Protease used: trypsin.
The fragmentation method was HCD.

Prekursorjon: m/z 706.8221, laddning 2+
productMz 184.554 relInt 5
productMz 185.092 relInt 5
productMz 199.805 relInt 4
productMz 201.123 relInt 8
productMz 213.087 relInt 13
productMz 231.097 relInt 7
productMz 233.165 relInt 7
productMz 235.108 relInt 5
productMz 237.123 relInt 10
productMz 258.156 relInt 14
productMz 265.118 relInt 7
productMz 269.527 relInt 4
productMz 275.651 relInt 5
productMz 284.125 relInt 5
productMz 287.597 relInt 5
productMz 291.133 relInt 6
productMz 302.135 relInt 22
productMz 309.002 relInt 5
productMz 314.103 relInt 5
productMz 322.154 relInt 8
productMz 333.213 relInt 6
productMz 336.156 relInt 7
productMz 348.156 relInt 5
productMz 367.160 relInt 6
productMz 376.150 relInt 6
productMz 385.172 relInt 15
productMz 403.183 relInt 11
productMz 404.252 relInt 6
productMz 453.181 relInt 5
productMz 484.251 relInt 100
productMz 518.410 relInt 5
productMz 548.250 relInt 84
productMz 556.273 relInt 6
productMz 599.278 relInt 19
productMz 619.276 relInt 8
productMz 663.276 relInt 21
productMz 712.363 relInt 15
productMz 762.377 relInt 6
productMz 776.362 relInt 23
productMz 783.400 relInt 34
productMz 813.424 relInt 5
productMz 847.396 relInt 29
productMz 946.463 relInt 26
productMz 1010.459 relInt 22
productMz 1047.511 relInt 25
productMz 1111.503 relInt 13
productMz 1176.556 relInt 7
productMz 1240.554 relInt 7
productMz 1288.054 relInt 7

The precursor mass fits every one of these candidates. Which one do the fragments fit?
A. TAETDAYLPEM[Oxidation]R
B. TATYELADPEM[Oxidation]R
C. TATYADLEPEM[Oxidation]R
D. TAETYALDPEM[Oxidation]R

D; TAETYALDPEM[Oxidation]R.

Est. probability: 99%
Labelled peaks:
258.156: y2-CH4SO
284.125: b3-H2O
302.135: b3
322.154: y2
336.156: int. TYA
385.172: b4-H2O
403.183: b4
484.251: y4-CH4SO
548.250: y4
599.278: y5-CH4SO
619.276: b6-H2O
663.276: y5
712.363: y6-CH4SO
776.362: y6
783.400: y7-CH4SO
847.396: y7
946.463: y8-CH4SO
1010.459: y8
1047.511: y9-CH4SO
1111.503: y9
1176.556: y10-CH4SO
1240.554: y10